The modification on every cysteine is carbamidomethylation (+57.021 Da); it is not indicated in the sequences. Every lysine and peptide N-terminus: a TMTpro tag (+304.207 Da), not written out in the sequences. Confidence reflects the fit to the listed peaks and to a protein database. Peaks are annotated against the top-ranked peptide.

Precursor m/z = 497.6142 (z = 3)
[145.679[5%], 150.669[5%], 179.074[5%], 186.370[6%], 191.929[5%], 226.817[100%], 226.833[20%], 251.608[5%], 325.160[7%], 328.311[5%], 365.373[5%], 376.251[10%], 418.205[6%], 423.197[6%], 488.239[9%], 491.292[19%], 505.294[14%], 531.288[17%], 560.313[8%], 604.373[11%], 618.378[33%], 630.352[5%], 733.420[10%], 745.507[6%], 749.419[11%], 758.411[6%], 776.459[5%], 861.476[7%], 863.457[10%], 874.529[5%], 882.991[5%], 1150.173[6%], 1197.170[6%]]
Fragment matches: 418.21 y3 +NER, 531.29 y4 +L, 630.35 y5 +V, 758.41 y6 +Q, 491.29 b1 +W, 604.37 b2 +L, 733.42 b3 +E, 861.48 b4 +Q
Rank 1: WLEQVLNER, 0.99
Modifications: only the fixed ones
Mass error: -0.4 ppm
Explained intensity: 21%
Backbone bonds with an ion: 6 of 8
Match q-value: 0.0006
Measured neutral mass: 1489.821 Da
Residues whose order the peaks leave open: N7-R9

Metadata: Peptides were produced with trypsin as the protease. Data acquired on Orbitrap Fusion Lumos.